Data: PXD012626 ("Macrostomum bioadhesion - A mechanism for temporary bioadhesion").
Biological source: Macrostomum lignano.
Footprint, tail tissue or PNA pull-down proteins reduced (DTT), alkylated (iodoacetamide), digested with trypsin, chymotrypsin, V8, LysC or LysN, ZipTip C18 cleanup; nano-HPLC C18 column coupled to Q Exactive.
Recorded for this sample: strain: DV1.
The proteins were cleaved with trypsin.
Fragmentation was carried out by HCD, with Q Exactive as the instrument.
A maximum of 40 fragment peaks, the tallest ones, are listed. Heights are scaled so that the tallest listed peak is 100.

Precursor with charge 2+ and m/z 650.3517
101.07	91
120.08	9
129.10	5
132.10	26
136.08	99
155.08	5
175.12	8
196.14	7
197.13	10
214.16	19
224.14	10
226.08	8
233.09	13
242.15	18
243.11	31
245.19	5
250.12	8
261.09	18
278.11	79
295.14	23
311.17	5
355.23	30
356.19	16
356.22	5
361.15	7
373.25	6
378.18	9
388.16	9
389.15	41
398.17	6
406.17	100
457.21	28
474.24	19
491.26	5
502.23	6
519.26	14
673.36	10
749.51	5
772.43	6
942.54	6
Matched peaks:
  175.12 y1
  673.36 y6
  772.43 y7
  942.54 y9
  398.17 b5-NH3
  101.07 a1
Assignment: QSAAGLVGQELAR (0.90)
Calculated monoisotopic mass: 1298.6943 Da | Matched intensity: 15% | Neutral mass: 1298.689 Da